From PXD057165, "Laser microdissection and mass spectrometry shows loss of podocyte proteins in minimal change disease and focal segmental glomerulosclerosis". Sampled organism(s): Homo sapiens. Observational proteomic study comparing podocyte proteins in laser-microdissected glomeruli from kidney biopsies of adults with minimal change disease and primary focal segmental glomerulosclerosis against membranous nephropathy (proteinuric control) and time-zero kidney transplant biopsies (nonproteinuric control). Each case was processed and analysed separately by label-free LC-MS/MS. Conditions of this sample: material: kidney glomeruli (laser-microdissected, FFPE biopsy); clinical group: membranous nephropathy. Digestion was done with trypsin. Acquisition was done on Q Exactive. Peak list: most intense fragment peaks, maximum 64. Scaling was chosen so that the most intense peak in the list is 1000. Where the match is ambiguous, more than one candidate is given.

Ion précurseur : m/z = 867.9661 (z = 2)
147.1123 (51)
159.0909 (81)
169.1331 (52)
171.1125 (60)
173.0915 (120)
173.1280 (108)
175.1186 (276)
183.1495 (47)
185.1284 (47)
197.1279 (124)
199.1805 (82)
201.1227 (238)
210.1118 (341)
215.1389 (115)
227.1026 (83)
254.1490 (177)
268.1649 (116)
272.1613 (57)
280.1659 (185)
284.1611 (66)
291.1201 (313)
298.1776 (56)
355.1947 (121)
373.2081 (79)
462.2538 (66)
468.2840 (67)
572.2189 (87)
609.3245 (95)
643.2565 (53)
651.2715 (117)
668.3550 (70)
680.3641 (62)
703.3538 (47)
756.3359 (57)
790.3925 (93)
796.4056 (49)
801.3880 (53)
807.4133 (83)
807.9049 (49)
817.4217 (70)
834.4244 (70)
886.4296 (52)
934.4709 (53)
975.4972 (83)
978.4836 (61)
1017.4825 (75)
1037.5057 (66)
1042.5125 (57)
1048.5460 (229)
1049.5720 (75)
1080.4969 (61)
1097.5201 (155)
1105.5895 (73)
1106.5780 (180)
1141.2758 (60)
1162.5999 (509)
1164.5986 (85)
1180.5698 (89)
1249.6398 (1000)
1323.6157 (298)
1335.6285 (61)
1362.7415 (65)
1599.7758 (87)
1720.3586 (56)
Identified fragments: {"y1 +K": 147.1123, "y4 +DLS": 462.2538, "y5 +F": 609.3245, "y6 +A": 680.3641, "y11": 1105.5895, "y12 +G": 1162.5999, "y13 +S": 1249.6398, "y14 +L": 1362.7415, "b3 +ASL": 272.1613, "b4 +T": 373.2081, "y9-NH3": 934.4709, "b3-H2O": 254.1490, "b4-H2O": 355.1947, "b5-H2O": 468.2840}
Hits:
- ASLTLSGGPSALAFDLSK - 99%
PTMs: none
Matched intensity: 32%
Cleavages seen: 9 of 17
Measured neutral mass: 1733.918 Da